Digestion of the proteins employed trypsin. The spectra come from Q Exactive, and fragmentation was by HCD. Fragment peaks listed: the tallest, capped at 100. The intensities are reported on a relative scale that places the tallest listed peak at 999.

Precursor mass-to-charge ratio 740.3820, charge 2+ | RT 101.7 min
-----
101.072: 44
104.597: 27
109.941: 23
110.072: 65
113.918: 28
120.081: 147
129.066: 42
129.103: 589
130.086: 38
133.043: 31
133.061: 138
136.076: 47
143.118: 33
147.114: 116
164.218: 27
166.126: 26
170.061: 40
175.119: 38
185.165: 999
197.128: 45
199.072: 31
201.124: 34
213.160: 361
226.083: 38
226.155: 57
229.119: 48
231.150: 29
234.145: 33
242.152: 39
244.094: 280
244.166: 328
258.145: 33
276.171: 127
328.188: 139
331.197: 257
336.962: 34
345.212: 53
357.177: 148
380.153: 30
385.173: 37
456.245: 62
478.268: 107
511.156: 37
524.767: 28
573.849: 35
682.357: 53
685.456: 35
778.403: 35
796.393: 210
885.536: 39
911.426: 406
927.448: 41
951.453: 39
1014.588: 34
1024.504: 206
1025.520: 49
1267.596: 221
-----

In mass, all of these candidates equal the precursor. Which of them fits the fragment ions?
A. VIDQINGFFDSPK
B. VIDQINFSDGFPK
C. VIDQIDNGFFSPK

Option C. b and y ions with a match: 9 for A, 8 for B and 12 for C.

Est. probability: 99%
Annotated peaks: 101.072 [immonium Q], 120.081 [immonium F], 129.103 [y1-H2O], 130.086 [y1-NH3], 147.114 [y1], 185.165 [a2], 201.124 [internal ID-CO], 213.160 [b2], 226.155 [y2-H2O], 229.119 [internal ID], 242.152 [internal QI], 244.094 [internal DQ], 244.166 [y2], 328.188 [b3], 331.197 [y3], 357.177 [internal IDQ], 456.245 [b4], 478.268 [y4], 682.357 [y6], 796.393 [y7], 911.426 [y8], 1024.504 [y9], 1267.596 [y11]